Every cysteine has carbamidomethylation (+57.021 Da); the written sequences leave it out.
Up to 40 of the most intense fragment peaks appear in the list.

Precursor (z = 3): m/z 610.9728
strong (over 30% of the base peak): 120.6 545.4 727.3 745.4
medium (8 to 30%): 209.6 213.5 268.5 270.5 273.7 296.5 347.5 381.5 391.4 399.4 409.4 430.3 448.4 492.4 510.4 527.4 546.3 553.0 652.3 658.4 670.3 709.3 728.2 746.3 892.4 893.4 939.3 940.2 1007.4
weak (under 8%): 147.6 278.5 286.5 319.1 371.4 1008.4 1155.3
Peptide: AHSITCGPDFSLPTSIK
Estimated probability: 0.99
Calculated monoisotopic mass: 1829.8982 Da; Error: -0.9 ppm; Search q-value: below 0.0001; From protein: Protein asunder (Asun, Q9VEX5); Position in protein: 300-316
Fragment assignments:
448.4 → y4+
545.4 → y5+ +P
658.4 → y6+ +L
745.4 → y7+ +S
892.4 → y8+ +F
1007.4 → y9+ +D
553.0 → y10++ +P
409.4 → b4+
510.4 → b5+ +T
670.3 → b6+ +C
727.3 → b7+ +G
939.3 → b9+ +PD
430.3 → y4-H2O+
527.4 → y5-H2O+
709.3 → b7-H2O+
1155.3 → b11-H2O+
652.3 → b6-H2O+ or y12-H2O++
546.3 → y5+ iso1
728.2 → b7+ iso1
746.3 → y7+ iso1
893.4 → y8+ iso1
940.2 → b9+ iso1
1008.4 → y9+ iso1

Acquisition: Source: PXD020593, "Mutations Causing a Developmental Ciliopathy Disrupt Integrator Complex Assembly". Species listed for the study: Drosophila melanogaster and Homo sapiens. Experimental condition: strain: S2. The proteins had been digested by trypsin. Which instrument? Orbitrap Fusion. Low-resolution MS/MS; allow 0.5 m/z on fragment masses.